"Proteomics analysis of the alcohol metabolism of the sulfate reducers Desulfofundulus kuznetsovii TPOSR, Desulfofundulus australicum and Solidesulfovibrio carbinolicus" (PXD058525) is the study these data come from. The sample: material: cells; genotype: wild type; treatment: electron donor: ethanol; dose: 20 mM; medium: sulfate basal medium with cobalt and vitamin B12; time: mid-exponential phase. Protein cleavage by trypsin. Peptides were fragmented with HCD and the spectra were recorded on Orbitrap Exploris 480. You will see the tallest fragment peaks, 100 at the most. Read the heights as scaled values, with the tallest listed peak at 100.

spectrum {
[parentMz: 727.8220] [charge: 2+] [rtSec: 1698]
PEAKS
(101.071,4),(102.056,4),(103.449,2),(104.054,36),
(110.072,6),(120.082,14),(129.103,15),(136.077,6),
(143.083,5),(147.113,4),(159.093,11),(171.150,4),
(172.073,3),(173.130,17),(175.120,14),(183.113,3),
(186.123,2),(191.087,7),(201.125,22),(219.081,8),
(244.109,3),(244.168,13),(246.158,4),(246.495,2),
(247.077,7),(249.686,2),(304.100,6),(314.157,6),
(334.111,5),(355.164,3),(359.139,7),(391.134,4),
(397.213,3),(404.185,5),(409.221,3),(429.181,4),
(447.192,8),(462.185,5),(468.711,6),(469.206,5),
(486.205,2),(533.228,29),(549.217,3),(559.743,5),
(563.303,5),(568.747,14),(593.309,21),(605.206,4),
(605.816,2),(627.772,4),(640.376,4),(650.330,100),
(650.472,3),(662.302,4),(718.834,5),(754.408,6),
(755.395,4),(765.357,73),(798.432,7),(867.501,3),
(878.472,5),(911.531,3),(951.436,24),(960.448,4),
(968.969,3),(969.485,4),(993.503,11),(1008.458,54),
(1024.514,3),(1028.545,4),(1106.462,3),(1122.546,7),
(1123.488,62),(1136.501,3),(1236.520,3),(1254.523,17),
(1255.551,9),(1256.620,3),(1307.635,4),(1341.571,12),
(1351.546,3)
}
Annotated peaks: y1 175.120; y2 246.158; y3 409.221; y5 593.309; y6 650.330; y7 765.357; y8 951.436; y9 1008.458; y10 1123.488; y11 1254.523; y11^2 627.772; y12 1341.571; b2 201.125; b4 447.192; y10-NH3 1106.462; y11-H2O 1236.520; b2-H2O 183.113; b3-H2O 314.157; b4-H2O 429.181; b5-H2O 486.205; a2 173.130; internal SM-CO 191.087; internal SM 219.081; internal GW 244.109; internal MD 247.077; internal MDG 304.100; internal SMD 334.111; internal DGW 359.139; Imm-M 104.054; Imm-Y 136.077; Imm-W 159.093
Ranked matches:
  LSMDGWDGPSYAR (confidence 90%)
Modified residues: none | Molecular formula: C63H91N17O21S | Calculated mass: 1453.6296 Da | Precursor error: -0.1 ppm | Explained intensity: 67% | Cleavages seen: 11 of 12 | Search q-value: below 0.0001 | Stretches of unproven order: P9-S10